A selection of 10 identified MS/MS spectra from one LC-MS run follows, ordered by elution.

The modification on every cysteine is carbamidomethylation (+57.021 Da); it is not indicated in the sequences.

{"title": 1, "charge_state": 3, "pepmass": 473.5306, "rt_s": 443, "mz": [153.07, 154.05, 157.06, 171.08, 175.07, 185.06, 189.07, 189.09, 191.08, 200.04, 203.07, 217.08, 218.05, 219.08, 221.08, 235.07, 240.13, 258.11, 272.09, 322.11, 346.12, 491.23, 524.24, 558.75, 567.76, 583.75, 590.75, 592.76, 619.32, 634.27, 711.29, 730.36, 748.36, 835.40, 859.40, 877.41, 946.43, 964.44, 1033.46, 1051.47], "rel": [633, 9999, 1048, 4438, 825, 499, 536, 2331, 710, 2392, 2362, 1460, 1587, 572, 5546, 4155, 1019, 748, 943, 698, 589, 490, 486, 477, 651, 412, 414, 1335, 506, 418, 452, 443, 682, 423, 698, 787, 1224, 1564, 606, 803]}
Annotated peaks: {"b2-CH4SO": 171.08, "y2-H2O": 203.07, "y2": 221.08, "b2": 235.07, "b3-CH4SO": 258.11, "b3": 322.11, "internal SEE": 346.12, "y11-H2O++": 583.75, "b11-H2O++": 590.75, "y11++": 592.76, "b12-H2O++": 634.27, "y7": 711.29}
Possible sequences:
- SM[Oxidation]SEEKKSMGSSD (prob. 0.90)
Formula: C53H91N15O26S2
Precursor mass error: -0.1 ppm
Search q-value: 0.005
Order not shown by the fragments: S1-M2, E4-K6, K7-S11, S12-D13

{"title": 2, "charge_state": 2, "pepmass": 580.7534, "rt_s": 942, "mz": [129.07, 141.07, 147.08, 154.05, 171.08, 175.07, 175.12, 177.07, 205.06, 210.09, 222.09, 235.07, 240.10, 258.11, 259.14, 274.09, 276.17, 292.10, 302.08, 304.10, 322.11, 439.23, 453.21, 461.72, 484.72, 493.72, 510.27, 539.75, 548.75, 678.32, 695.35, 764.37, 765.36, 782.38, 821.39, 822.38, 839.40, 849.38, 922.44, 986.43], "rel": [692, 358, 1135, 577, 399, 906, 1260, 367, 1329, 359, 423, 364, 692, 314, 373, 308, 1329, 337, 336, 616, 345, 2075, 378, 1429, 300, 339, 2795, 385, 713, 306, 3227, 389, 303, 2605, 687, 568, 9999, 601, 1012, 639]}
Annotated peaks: {"a2": 147.08, "b2": 175.07, "y1": 175.12, "internal M[Oxidation]G-CO": 177.07, "internal M[Oxidation]G": 205.06, "internal SM[Oxidation]": 235.07, "b3-CH4SO": 258.11, "y2-NH3": 259.14, "internal SM[Oxidation]G-H2O": 274.09, "y2": 276.17, "internal SM[Oxidation]G": 292.10, "b3-H2O": 304.10, "b3": 322.11, "y3": 439.23, "y9-CH4SO++": 461.72, "y9-H2O++": 484.72, "y9++": 493.72, "y4": 510.27, "p-CH4SO++": 548.75, "y6-NH3": 678.32, "y6": 695.35, "y7-H2O": 764.37, "y7-NH3": 765.36, "y7": 782.38, "y8-H2O": 821.39, "y8-NH3": 822.38, "y8": 839.40, "y9-CH4SO": 922.44, "y9": 986.43}
Possible sequences:
- SSM[Oxidation]GSNAAYTR (prob. 0.99)
Formula: C45H73N15O19S
Precursor mass error: -0.5 ppm
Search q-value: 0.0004
Order not shown by the fragments: N6-A7

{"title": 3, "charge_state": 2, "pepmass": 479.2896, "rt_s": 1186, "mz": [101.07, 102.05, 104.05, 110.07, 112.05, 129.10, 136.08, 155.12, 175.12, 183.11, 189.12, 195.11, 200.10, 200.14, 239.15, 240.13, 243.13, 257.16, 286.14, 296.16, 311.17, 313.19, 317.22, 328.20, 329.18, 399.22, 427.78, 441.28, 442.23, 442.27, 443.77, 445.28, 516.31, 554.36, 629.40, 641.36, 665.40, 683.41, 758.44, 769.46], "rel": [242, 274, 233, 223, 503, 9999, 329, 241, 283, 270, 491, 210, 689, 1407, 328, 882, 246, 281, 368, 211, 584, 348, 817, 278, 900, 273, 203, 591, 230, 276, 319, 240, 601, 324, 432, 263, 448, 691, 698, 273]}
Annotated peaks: {"imm Q": 101.07, "imm E": 102.05, "b2-NH3": 183.11, "y2": 189.12, "b2": 200.14, "b3-H2O": 311.17, "internal IAQ": 313.19, "y3": 317.22, "internal AQK": 328.20, "b3": 329.18, "internal IAQK": 441.28, "internal EIAQ": 442.23, "b4": 442.27, "y8++": 443.77, "y4": 445.28, "y5": 516.31, "y6": 629.40, "b6": 641.36, "y7": 758.44, "b7": 769.46}
Possible sequences:
- AKEIAQKLG (prob. 0.99)
Formula: C42H76N12O13
Precursor mass error: -0.9 ppm
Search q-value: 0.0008
Order not shown by the fragments: L8-G9

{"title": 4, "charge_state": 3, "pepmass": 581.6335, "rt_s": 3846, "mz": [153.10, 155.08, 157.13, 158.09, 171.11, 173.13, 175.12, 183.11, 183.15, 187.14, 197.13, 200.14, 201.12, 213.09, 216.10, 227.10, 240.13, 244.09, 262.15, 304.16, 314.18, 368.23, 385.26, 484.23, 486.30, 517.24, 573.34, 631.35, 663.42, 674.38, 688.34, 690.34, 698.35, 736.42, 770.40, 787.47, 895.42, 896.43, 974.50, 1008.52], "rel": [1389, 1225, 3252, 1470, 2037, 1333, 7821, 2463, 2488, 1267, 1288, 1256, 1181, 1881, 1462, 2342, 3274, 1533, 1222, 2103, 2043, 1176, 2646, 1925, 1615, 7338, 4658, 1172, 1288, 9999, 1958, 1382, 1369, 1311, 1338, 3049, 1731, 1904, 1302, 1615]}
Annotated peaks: {"y1-NH3": 158.09, "y1": 175.12, "y3-NH3": 368.23, "y3": 385.26, "y4": 486.30, "y5": 573.34, "y6": 674.38, "y7": 787.47}
Possible sequences:
- GGGGLSQNGPMITSTPIR (prob. 0.90)
Formula: C72H123N23O25S
Precursor mass error: +0.3 ppm
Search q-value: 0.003
Order not shown by the fragments: G1-M11, P16-I17

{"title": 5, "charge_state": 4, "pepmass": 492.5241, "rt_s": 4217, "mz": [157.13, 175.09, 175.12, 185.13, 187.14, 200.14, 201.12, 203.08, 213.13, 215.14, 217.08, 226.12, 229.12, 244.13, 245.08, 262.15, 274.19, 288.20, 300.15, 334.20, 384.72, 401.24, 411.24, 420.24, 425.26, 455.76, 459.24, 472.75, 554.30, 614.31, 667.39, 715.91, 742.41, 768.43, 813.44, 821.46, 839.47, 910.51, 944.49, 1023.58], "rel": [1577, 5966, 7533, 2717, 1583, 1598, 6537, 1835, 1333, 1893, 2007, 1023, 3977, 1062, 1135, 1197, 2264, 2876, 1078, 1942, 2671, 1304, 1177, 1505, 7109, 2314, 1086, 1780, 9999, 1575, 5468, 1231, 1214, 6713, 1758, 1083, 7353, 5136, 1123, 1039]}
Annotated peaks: {"internal IA-CO": 157.13, "a2": 175.09, "y1": 175.12, "internal IA": 185.13, "internal TL-CO": 187.14, "internal AK": 200.14, "internal ID-CO": 201.12, "b2": 203.08, "y3++": 213.13, "internal TL": 215.14, "internal AAT-H2O": 226.12, "internal ID": 229.12, "internal AAT": 244.13, "y2": 288.20, "internal DIA": 300.15, "y5++": 334.20, "y6++": 384.72, "y7-H2O++": 411.24, "y7++": 420.24, "y3": 425.26, "y8++": 455.76, "b5": 459.24, "b9++": 472.75, "y4": 554.30, "y5": 667.39, "y6": 768.43, "y7-H2O": 821.46, "y7": 839.47, "y8": 910.51, "b9": 944.49, "y9": 1023.58}
Possible sequences:
- MAKGAKEIDIAATLEHLR (prob. 0.99)
Formula: C85H147N25O26S
Precursor mass error: +0.2 ppm
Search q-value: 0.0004
Order not shown by the fragments: M1-A2, K3-A5, K6-D9

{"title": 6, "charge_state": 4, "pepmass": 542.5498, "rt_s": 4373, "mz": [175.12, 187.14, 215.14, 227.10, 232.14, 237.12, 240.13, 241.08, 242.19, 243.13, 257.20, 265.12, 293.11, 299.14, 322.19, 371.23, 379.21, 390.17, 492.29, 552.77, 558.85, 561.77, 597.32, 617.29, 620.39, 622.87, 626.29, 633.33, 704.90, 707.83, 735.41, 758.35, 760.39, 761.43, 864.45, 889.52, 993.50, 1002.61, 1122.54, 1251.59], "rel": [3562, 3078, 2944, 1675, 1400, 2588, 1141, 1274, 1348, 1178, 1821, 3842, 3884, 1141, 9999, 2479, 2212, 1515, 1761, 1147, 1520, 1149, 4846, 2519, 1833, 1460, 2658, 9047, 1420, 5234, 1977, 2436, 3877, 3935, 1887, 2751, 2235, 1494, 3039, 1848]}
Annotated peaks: {"b2-H2O": 240.13, "b3": 371.23, "b5": 597.32, "y10++": 622.87, "b6": 760.39, "y7": 889.52, "y8": 1002.61}
Possible sequences:
- KELPEYYELIRKPVDFK (prob. 0.90)
Formula: C103H159N23O28
Precursor mass error: -1.1 ppm
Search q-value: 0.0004
Order not shown by the fragments: K1-L3, P4-E5, E8-L9, R11-K17

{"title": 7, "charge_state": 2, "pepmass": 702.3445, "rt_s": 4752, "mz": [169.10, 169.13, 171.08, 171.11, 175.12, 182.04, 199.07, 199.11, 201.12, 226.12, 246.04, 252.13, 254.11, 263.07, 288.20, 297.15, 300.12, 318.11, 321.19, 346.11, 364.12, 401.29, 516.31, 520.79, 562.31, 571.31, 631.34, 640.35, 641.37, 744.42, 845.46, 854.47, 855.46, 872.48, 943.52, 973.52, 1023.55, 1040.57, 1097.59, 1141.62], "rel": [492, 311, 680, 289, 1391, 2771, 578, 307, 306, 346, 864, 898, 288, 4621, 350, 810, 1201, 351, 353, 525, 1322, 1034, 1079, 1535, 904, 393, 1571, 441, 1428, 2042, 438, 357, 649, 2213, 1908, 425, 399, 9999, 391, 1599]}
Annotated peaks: {"internal PA": 169.10, "internal TP-CO": 171.11, "y1": 175.12, "b2-CH4SO": 199.07, "internal TP": 199.11, "b2": 263.07, "y2": 288.20, "internal PAQ": 297.15, "b3-CH4SO": 300.12, "b3-H2O": 346.11, "b3": 364.12, "y3": 401.29, "y4": 516.31, "y9++": 520.79, "y10-H2O++": 562.31, "y10++": 571.31, "y5": 631.34, "y6": 744.42, "y7-H2O": 854.47, "y7-NH3": 855.46, "y7": 872.48, "y8": 943.52, "y9-NH3": 1023.55, "y9": 1040.57, "y10": 1141.62}
Possible sequences:
- DM[Oxidation]TPAQIDDILR (prob. 0.99)
Formula: C58H98N16O22S
Precursor mass error: -1.3 ppm
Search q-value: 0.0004
Order not shown by the fragments: D1-M2

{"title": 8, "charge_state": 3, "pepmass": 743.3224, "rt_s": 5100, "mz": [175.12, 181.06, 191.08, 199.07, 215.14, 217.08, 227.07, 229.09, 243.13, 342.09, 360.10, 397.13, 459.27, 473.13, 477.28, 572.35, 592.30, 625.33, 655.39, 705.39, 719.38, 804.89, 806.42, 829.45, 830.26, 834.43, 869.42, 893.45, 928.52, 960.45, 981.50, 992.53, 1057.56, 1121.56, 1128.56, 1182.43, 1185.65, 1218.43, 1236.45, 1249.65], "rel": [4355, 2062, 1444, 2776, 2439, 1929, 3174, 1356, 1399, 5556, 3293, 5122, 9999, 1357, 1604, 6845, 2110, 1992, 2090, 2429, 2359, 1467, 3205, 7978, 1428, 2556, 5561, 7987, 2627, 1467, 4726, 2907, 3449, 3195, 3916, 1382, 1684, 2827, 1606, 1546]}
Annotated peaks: {"y1": 175.12, "a2": 217.08, "b2-H2O": 227.07, "internal NN": 229.09, "b3-H2O": 342.09, "b3": 360.10, "y4": 459.27, "b4-H2O": 473.13, "y5": 572.35, "y11++": 625.33, "y6-CH4SO": 655.39, "y6": 719.38, "y14++": 804.89, "y7": 806.42, "y8-CH4SO": 829.45, "b7-H2O": 830.26, "y15++": 869.42, "y8": 893.45, "y9-CH4SO": 928.52, "y9": 992.53, "y10-CH4SO": 1057.56, "y10": 1121.56, "y11-CH4SO": 1185.65, "b10-H2O": 1218.43, "b10": 1236.45, "y11": 1249.65}
Possible sequences:
- EDDMENNMKEVSSM[Oxidation]IGNLR (prob. 0.99)
Formula: C87H146N26O36S3
Precursor mass error: -4.6 ppm
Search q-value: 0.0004
Order not shown by the fragments: E1-D3, N6-M8, G16-L18

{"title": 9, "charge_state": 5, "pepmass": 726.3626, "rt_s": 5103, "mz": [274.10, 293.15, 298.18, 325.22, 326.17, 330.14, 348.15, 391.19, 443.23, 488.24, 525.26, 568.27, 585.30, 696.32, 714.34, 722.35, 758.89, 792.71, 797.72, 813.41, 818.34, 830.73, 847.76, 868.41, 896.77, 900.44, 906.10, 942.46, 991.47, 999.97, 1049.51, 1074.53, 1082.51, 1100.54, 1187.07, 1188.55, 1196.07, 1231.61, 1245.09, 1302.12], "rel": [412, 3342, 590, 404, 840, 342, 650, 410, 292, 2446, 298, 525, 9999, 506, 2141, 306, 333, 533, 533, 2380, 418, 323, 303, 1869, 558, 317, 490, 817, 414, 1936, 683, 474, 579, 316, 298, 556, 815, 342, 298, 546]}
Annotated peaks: {"y5++": 293.15, "internal PVK": 325.22, "internal PDI": 326.17, "y3": 391.19, "y4": 488.24, "y5-NH3": 568.27, "y5": 585.30, "y6-H2O": 696.32, "y6": 714.34, "b20+++": 797.72, "y7": 813.41, "b22+++": 868.41, "b23+++": 906.10, "b20-H2O++": 1187.07, "b20++": 1196.07, "b22++": 1302.12}
Possible sequences:
- NLPVKFYIDESEEKEHLM[Oxidation]TAPDIVVEPPSER (prob. 0.90)
Formula: C161H251N39O54S
Precursor mass error: -1.3 ppm
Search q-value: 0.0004
Order not shown by the fragments: N1-A20, P21-D22, S29-R31

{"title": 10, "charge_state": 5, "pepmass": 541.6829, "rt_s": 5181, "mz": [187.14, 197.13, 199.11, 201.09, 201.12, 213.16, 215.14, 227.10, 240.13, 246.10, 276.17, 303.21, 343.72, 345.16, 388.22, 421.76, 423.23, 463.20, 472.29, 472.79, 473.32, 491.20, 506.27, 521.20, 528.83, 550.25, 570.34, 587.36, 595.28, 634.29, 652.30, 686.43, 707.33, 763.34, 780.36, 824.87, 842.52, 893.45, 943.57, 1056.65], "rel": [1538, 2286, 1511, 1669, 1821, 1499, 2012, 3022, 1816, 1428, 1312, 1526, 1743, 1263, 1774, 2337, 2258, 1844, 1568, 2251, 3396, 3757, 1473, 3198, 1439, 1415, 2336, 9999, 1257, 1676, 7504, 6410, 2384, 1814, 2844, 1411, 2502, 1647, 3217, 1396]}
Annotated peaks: {"internal LT-CO": 187.14, "internal LT-H2O": 197.13, "internal LT": 215.14, "b4++": 246.10, "y2": 303.21, "y6++": 343.72, "internal CAL": 345.16, "y8++": 421.76, "a4": 463.20, "y9++": 472.29, "y4": 473.32, "b4": 491.20, "y10++": 528.83, "b14+++": 550.25, "y5-NH3": 570.34, "y5": 587.36, "y6": 686.43, "b14++": 824.87, "y8": 842.52, "y9": 943.57, "y10": 1056.65}
Possible sequences:
- HTDHINDDEKVCALLTGVVNGIKR (prob. 0.90)
Formula: C114H190N36O38S
Precursor mass error: +0.7 ppm
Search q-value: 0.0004
Order not shown by the fragments: H1-H4, I5-L14, G17-V18, G21-I22, K23-R24

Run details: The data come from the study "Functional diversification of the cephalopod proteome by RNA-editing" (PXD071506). The study's record names Homo sapiens and Doryteuthis pealeii. Protease used: trypsin. Acquired on Orbitrap Exploris 480 with HCD.